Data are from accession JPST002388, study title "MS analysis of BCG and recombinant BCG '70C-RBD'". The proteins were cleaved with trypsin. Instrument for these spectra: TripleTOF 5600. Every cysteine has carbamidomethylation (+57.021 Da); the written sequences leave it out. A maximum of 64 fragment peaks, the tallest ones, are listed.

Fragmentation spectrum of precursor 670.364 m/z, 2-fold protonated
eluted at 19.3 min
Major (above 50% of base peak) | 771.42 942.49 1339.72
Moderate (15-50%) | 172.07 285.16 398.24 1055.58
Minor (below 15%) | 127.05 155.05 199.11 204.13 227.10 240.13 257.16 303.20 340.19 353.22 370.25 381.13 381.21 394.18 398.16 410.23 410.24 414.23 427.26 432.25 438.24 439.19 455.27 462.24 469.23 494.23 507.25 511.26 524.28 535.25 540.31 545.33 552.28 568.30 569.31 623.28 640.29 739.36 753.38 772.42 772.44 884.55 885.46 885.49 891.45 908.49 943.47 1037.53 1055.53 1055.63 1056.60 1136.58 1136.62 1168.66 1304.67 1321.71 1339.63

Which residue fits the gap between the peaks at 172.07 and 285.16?
The peaks are 113.09 apart, matching leucine or isoleucine (L/I) with residue mass 113.08.

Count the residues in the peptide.
Peptide length = 13 residues.

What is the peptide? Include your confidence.
GNLLGNPEIEVGK
Confidence in the match: high, 99%

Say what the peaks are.
- 155.05: b(2)-NH3
- 172.07: b(2)
- 199.11: int PE-CO
- 204.13: y(2)
- 227.10: int PE
- 257.16: a(3)
- 285.16: b(3)
- 303.20: y(3)
- 340.19: int PEI
- 370.25: a(4)
- 381.21: b(4)-NH3
- 398.24: b(4)
- 414.23: y(4)-H2O
- 427.26: a(5)
- 432.25: y(4)
- 438.24: b(5)-NH3
- 455.27: b(5)
- 469.23: int PEIE
- 545.33: y(5)
- 552.28: b(6)-NH3
- 568.30: int PEIEV
- 569.31: b(6)
- 771.42: y(7)
- 885.46: y(8)
- 891.45: b(9)-NH3
- 908.49: b(9)
- 942.49: y(9)
- 1037.53: b(10)
- 1055.58: y(10)
- 1136.58: b(11)
- 1168.66: y(11)
- 1339.72: precursor